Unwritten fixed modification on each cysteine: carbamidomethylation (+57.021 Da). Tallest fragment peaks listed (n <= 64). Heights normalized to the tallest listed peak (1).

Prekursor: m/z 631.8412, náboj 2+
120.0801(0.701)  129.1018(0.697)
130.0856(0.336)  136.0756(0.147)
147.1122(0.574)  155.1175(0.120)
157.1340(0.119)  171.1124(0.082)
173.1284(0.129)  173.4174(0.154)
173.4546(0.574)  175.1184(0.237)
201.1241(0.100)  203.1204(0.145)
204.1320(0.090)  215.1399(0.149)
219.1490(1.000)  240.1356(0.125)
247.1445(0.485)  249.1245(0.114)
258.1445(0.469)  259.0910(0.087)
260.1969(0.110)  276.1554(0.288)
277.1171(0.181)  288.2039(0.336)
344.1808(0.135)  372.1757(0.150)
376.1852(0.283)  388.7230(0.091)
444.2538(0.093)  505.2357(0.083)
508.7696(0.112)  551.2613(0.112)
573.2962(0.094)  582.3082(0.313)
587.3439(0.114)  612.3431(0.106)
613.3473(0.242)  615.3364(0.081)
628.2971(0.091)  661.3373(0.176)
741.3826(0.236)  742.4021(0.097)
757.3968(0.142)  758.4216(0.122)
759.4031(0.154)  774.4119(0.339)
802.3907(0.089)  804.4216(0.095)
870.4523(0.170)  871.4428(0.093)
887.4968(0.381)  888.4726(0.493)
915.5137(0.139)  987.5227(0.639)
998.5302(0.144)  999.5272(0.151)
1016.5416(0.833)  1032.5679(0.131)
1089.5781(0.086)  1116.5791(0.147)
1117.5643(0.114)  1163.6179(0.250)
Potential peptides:
1. VFEIIRNDEK - 99%
Molecular formula: C56H91N15O18
Share of listed intensity explained: 61%
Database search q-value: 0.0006
Source protein: UDP-N-acetylglucosamine--N-acetylmuramyl-(pentapeptide) pyrophosphoryl-undecaprenol N-acetylglucosamine transferase (murG, Q8R5N5)
Position in protein: 319-328
Organism: Fusobacterium nucleatum
Observed mass: 1261.668 Da
Peak assignments: {"y1": 147.1122, "y2": 276.1554, "y5": 661.3373, "y6": 774.4119, "y7": 887.4968, "y7²⁺": 444.2538, "y8": 1016.5416, "y8²⁺": 508.7696, "y9": 1163.6179, "y9²⁺": 582.3082, "b2": 247.1445, "b3": 376.1852, "b8": 987.5227, "b9": 1116.5791, "y1-H2O": 129.1018, "y1-NH3": 130.0856, "y2-H2O": 258.1445, "y6-NH3": 757.3968, "y7-NH3": 870.4523, "y8-H2O": 998.5302, "y8-NH3": 999.5272, "y9-H2O²⁺": 573.2962, "a2": 219.1490, "int. FE-CO": 249.1245, "int. FE": 277.1171, "immonium F": 120.0801}

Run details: The material is from Fusobacterium nucleatum subsp. nucleatum ATCC 23726. Sample conditions: strain: ATCC 23726. Cleaved with trypsin. Measured on Orbitrap Fusion (HCD).